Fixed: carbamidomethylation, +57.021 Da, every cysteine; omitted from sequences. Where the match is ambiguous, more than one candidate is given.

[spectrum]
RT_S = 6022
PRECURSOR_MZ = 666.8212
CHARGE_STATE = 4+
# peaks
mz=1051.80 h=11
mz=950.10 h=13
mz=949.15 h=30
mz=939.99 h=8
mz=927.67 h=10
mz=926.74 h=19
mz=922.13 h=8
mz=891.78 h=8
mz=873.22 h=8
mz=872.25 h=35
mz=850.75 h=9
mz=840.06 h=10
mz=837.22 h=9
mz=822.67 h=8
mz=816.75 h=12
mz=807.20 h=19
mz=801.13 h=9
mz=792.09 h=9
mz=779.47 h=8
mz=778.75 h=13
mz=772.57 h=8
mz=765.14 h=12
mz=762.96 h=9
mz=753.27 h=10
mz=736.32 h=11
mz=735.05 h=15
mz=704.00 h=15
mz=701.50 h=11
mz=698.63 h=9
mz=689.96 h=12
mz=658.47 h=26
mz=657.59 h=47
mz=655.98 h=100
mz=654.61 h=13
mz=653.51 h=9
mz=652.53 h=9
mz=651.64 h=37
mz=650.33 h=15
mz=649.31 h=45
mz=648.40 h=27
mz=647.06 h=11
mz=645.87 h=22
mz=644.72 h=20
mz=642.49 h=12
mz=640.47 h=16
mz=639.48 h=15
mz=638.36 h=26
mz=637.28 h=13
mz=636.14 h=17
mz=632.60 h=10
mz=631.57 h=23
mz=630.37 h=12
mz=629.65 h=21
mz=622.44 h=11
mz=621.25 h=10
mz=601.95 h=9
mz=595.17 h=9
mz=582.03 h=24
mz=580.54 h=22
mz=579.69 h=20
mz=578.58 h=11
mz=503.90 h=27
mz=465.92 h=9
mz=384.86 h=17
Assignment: VFNTTPDDLDLHVIYDVSHNIAK and a calcium ion in place of two protons (+37.947 Da), position not fixed by the fragments 0.90
Protein match: RNA-splicing ligase RtcB homolog (Rtcb, Q6AYT3); Species: Rattus norvegicus
Ions assigned: 698.63 is y12²⁺; 704.00 is b12²⁺; 753.27 is b13²⁺; 926.74 is y16²⁺; 949.15 is b16²⁺; 1051.80 is y18²⁺

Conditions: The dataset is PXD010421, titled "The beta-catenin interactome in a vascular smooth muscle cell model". The sample is from Rattus norvegicus. Sample details: strain: A10 (ATCC CRL-1476); material: aortic vascular smooth muscle cells; medium: high glucose DMEM with 10% fetal bovine serum; treatment: anti-beta-catenin antibody pull-down; extract: immunoprecipitate eluate. enzyme=trypsin. These are CID spectra acquired on LTQ Orbitrap Elite. MS2 resolution: low (0.5 m/z tolerance).